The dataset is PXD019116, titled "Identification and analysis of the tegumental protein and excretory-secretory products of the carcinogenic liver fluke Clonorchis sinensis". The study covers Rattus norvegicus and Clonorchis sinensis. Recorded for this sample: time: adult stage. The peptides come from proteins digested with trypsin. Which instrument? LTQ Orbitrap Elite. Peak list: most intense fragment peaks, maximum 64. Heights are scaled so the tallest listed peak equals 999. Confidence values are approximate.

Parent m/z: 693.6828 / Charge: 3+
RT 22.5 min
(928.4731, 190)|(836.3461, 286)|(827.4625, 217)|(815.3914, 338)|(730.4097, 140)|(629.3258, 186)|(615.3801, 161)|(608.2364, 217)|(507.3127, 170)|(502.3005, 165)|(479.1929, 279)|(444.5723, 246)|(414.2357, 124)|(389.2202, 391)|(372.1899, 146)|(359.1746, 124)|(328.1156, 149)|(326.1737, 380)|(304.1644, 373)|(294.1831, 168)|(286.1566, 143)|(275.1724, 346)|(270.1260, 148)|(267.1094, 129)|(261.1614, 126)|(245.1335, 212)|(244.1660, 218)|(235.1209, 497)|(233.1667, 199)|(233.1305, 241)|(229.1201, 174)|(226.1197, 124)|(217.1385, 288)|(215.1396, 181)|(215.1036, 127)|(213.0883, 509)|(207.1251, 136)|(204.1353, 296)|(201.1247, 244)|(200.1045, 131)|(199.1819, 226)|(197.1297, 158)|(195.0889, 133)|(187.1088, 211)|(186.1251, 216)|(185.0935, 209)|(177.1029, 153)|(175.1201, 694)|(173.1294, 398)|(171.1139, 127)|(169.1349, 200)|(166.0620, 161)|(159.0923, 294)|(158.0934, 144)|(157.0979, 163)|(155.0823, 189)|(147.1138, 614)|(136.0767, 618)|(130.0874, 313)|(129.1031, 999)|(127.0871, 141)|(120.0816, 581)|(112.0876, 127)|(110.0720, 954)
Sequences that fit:
- VGPYPHEDELDPDLINAGK 0.99
PTMs: none
Calculated mass: 2077.9956 Da
Share of listed intensity explained: 42%
Backbone bonds with an ion: 9 of 18
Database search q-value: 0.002
Assignments: a2 129.1031, immonium H 110.0720, immonium Y 136.0767, y1 147.1138, y4 389.2202, internal LDP 326.1737, y3 275.1724, y1-NH3 130.0874, y2 204.1353, internal PHED 479.1929, internal PHEDE 608.2364, y8 827.4625, y2-H2O 186.1251, y2-NH3 187.1088, y5 502.3005, b2 157.0979, y6 615.3801, internal DPD 328.1156, y4-NH3 372.1899, y7 730.4097, y8^2 414.2357